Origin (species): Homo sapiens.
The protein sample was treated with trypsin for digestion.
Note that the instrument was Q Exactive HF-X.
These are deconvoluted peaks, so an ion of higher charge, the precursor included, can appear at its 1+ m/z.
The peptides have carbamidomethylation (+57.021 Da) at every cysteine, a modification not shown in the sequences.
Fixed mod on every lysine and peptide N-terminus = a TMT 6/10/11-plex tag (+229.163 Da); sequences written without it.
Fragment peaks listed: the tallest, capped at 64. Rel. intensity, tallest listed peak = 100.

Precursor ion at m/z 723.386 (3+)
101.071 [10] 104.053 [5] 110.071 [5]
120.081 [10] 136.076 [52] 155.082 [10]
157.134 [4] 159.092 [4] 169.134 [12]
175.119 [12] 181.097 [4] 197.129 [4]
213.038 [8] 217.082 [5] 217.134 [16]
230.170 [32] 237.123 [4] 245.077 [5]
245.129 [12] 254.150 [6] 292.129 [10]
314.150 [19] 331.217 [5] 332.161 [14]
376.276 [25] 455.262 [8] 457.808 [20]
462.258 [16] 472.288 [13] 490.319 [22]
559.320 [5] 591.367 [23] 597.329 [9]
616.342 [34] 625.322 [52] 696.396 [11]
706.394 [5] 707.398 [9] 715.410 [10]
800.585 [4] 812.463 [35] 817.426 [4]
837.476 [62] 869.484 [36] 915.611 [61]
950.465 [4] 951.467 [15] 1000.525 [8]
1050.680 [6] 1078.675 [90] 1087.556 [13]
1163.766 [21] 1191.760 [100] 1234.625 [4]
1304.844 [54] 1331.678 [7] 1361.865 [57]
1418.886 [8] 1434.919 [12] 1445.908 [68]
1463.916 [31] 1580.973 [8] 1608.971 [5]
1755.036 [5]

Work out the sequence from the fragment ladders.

Precursor m/z 723.386 at 3+ works out to 2167.136 Da neutral mass.

y ions: C-terminus first, starting mass water plus a proton (19.018):
y1 175.119: +156.101 = R
y ion 472.288: +297.169 = an open gap
y ion 559.320: +87.032 = S
y ion 616.342: +57.022 = G
y ion 715.410: +99.068 = V
y ion 812.463: +97.053 = P
y ion 869.484: +57.021 = G
y ion 1000.525: +131.041 = M
y ion 1087.556: +87.031 = S
y ion 1234.625: +147.069 = F
y ion 1331.678: +97.053 = P
Last y -> MH+ (whole peptide): 836.47 = an open gap

Take a proton (1.007) as the start and read the b series from the N-terminus:
b1 331.217: +330.210 = T with the terminal +229.16
b2 462.258: +131.041 = M
b3 625.322: +163.064 = Y
b5 837.476: +212.154 = a mass that would fit L/I + V

That gives TMY<212.154>PFSMGPVGS<297.169>R; these steps do not settle the rest.

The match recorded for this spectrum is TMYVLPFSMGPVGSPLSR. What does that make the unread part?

VL accounts for the 212.154 gap (calc. 212.152).
PLS accounts for the 297.169 gap (calc. 297.169).
The whole peptide comes to 2167.137 Da, against 2167.136 measured.

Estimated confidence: confident
Annotation: y1 (175.119) | y4 (472.288) | y5 (559.320) | y6 (616.342) | y7 (715.410) | y8 (812.463) | y9 (869.484) | y10 (1000.525) | y11 (1087.556) | y12 (1234.625) | y13 (1331.678) | b1 (331.217) | b2 (462.258) | b3 (625.322) | b5 (837.476) | y4-NH3 (455.262) | a3 (597.329) | GPV internal (254.150) | PFS-H2O internal (314.150) | PFS internal (332.161) | Imm-M (104.053) | Imm-F (120.081) | Imm-Y (136.076) | whole tag (230.170)